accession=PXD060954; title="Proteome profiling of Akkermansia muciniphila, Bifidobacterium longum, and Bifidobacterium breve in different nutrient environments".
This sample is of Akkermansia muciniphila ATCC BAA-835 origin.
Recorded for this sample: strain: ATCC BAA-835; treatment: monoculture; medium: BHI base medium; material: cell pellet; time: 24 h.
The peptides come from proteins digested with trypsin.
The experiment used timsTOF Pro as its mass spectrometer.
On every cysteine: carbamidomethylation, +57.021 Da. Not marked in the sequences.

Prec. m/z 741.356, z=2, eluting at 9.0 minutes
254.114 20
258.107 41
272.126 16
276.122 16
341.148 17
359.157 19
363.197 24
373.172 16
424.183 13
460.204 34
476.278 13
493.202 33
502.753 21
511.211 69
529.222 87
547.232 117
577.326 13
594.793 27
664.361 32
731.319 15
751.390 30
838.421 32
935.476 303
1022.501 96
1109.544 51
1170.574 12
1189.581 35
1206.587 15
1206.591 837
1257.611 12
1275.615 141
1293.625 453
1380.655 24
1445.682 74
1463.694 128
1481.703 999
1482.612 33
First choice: TSSPSSPSSSTLTSR 99%
Modifications: none
Elemental formula: C58H100N18O27
Bond coverage: 12 of 14
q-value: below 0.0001
Source protein: Nudix hydrolase domain-containing protein (Amuc_0467, B2UNT5)
Precursor neutral mass: 1480.697 Da
Ions assigned:
254.114 20 none
258.107 41 b3-18
272.126 16 none
276.122 16 b3
341.148 17 none
359.157 19 int SSPS
363.197 24 y3
373.172 16 b4
424.183 13 none
460.204 34 b5
476.278 13 y4
493.202 33 none
502.753 21 y10-18^2
511.211 69 none
529.222 87 b6-18
547.232 117 b6
577.326 13 y5
594.793 27 y12-18^2
664.361 32 y6
731.319 15 b8
751.390 30 y7
838.421 32 y8
935.476 303 y9
1022.501 96 y10
1109.544 51 y11
1170.574 12 none
1189.581 35 y12-17
1206.587 15 none
1206.591 837 y12
1257.611 12 none
1275.615 141 y13-18
1293.625 453 y13
1380.655 24 y14
1445.682 74 none
1463.694 128 none
1481.703 999 parent
1482.612 33 none